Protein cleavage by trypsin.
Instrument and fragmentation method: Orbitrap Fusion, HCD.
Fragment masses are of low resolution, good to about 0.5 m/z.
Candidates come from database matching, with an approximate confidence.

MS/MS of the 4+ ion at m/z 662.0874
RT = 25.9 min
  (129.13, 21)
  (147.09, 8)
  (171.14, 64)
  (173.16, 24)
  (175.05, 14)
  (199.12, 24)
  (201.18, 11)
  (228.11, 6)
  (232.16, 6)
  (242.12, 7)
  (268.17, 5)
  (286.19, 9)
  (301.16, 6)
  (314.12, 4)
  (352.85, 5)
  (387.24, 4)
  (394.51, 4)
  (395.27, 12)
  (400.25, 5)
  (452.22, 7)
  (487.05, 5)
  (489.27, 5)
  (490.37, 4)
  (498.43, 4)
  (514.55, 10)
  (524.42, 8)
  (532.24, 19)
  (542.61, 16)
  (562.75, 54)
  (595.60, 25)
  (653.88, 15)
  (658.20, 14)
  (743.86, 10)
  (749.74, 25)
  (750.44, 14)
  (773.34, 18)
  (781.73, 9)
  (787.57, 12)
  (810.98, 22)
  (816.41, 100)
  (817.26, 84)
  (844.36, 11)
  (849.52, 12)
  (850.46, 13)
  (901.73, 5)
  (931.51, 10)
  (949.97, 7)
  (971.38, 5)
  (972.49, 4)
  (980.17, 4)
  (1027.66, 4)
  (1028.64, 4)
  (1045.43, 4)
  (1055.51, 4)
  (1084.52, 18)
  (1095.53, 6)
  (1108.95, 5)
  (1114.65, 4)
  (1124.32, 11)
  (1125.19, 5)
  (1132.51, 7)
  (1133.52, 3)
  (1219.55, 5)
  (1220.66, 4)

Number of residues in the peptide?
23 amino acid residues.

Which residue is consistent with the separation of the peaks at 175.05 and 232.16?
The step is 57.11; glycine (G) has residue mass 57.02 and matches it.

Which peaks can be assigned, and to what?
175.05 (y1); 232.16 (y2); 395.27 (y3); 532.24 (y4); 773.34 (y6); 387.24 (y6++); 844.36 (y7); 931.51 (y8); 1045.43 (y9); 1132.51 (y10); 1219.55 (y11); 1124.32 (y19++); 749.74 (y19+++); 816.41 (y21+++); 199.12 (b2); 286.19 (b3); 268.17 (b3-H2O); 171.14 (a2); 787.57 (y20+++ or y14-H2O++); 1133.52 (y10 M+1); 1220.66 (y11 M+1)

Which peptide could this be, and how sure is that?
VVSILQEREDKESSNSALQHYGR, probability 0.99

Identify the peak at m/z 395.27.
The signal at m/z 395.27 is annotated y3: the last 3 residues (YGR), charge 1+.